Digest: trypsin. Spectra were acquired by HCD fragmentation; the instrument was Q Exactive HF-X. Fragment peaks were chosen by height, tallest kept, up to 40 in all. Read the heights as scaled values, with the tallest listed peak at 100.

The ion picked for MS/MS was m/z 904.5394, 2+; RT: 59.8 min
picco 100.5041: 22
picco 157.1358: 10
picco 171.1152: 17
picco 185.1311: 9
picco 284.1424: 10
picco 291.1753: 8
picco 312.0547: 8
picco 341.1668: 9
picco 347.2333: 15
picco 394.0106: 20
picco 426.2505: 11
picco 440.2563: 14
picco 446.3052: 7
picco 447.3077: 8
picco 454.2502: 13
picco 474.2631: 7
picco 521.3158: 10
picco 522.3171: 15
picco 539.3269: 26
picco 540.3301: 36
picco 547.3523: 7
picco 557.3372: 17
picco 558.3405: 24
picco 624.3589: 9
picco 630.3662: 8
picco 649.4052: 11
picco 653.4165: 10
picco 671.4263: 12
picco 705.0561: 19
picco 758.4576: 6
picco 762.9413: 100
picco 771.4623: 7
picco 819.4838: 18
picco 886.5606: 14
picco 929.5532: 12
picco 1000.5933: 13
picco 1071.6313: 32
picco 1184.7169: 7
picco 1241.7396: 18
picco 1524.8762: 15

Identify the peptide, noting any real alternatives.
VALPWGIAASLVRPTEK
ID confidence: secure

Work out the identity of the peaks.
- y14++, 762.9413
- y10, 1071.6313
- y15++, 819.4838
- y12, 1241.7396
- b2, 171.1152
- y14, 1524.8762
- y9, 1000.5933
- int(LPWG), 454.2502
- y8, 929.5532
- int(PW), 284.1424
- int(AL-CO), 157.1358
- int(PWG), 341.1668
- int(AL), 185.1311
- b6, 624.3589
- y5, 630.3662
- y4, 474.2631
- y11, 1184.7169

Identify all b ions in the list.
b2 and b6.

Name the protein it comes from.
Acetolactate synthase AlsS (CNY62_11360, A0A1D2LI52, Brochothrix thermosphacta), residues 427 to 443; the same sequence is also encoded elsewhere (other genes: 1).

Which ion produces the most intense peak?
mz=762.9413; ion=y14++; description=the last 14 residues (PWGIAASLVRPTEK), charge 2+

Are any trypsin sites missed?
The peptide contains none.